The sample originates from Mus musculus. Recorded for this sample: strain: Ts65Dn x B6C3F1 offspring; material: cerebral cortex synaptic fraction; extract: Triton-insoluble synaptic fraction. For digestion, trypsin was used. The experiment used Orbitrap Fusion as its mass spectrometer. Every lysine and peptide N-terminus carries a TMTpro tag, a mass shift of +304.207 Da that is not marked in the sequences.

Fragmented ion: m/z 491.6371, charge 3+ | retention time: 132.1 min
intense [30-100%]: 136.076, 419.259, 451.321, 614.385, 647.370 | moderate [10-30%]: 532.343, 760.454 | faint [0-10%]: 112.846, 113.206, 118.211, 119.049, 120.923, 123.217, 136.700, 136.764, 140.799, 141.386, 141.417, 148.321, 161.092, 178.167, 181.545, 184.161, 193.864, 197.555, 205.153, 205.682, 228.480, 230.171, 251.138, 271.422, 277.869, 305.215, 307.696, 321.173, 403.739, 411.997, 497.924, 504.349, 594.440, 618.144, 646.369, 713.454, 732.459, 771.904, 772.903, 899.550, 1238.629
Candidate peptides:
1. NIDLVYK, 0.99
Calculated monoisotopic mass: 1471.8896 Da | Bonds covered: 6 of 6 | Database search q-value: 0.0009 | Protein: Cytoplasmic dynein 1 light intermediate chain 1 (Dync1li1, Q8R1Q8) | Location: 292-298 | Measured neutral mass: 1471.889 Da | Residues the ladder does not order: none
Fragment ions: b(3) 647.370, y(1) 451.321, y(2) 614.385, b(1) 419.259, imm. Y 136.076, b(4) 760.454, b(2) 532.343, whole tag 305.215, a(4) 732.459, y(3) 713.454, a(2) 504.349, y(2)++ 307.696